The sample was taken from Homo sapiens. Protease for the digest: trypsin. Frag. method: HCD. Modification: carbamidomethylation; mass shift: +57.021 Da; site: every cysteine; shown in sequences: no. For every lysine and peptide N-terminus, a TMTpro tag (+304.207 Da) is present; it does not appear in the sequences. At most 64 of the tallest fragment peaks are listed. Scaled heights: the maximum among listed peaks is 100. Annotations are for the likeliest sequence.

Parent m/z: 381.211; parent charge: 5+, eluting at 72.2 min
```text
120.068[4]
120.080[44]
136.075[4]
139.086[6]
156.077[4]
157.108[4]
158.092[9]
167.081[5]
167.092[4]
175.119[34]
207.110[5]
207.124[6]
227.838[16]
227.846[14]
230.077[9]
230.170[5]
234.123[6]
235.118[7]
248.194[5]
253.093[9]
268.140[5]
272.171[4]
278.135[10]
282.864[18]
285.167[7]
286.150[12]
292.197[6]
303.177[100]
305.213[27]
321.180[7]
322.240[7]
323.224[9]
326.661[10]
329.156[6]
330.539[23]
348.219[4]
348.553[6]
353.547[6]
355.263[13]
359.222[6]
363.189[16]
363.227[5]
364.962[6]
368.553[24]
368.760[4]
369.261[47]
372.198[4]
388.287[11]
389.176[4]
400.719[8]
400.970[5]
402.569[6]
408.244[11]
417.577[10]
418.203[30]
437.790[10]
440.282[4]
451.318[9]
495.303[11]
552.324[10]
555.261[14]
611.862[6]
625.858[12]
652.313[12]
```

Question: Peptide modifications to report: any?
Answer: Yes - deamidation on N8.

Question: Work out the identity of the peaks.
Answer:
175.119  y1
303.177  y2
418.203  y3
555.261  y4
278.135  y4²⁺
652.313  y5
326.661  y5²⁺
389.176  y9³⁺
369.261  b1²⁺
437.790  b2²⁺
292.197  b2³⁺
495.303  b3²⁺
330.539  b3³⁺
552.324  b4²⁺
368.553  b4³⁺
625.858  b5²⁺
417.577  b5³⁺
157.108  y1-H2O
158.092  y1-NH3
285.167  y2-H2O
286.150  y2-NH3
207.124  internal PH-CO
230.077  internal DN
235.118  internal PH
253.093  internal HD
120.080  immonium F
305.213  tag ion

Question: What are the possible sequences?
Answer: KHDNFPHN(deam)QR
Probability correct: 99%

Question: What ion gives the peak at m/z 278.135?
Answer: m/z 278.135 is y4²⁺: the last 4 residues (HNQR), charge 2+.

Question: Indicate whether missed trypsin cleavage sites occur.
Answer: 1: after K1.